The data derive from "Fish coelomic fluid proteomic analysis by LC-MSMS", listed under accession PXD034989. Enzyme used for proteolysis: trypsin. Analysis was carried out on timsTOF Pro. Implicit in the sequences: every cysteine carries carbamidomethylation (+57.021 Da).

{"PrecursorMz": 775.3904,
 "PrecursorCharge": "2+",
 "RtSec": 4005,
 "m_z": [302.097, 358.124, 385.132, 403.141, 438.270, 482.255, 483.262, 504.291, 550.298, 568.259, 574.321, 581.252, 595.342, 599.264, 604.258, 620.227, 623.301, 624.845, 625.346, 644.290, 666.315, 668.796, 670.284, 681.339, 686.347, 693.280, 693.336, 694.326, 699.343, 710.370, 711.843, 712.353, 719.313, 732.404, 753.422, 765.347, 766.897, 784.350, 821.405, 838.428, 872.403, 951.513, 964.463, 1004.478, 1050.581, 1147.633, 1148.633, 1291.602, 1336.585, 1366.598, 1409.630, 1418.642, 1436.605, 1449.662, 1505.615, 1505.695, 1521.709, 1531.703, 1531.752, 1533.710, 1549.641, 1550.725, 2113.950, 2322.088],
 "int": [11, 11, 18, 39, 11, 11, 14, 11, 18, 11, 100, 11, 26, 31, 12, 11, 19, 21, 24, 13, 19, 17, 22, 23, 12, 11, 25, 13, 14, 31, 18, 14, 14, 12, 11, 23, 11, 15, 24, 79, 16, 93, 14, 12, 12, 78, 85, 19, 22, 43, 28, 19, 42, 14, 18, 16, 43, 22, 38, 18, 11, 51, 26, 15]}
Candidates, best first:
1. GEDTPVIQDISFTK [fair, 70%]
2. GEDTPVIQDLSFTK [speculative, 25%]
Precursor neutral mass: 1548.766 Da
Fragment ions, assuming the first:
302.097 → b3
385.132 → b4-H2O
403.141 → b4
438.270 → internal-PVIQ
482.255 → y4
574.321 → y10++
581.252 → b6-H2O
595.342 → y5
599.264 → b6
624.845 → y11++
625.346 → y11++ isotope
693.336 → y6-NH3
710.370 → y6
712.353 → b7
821.405 → y7-NH3
838.428 → y7
951.513 → y8
1050.581 → y9
1147.633 → y10
1148.633 → y10 isotope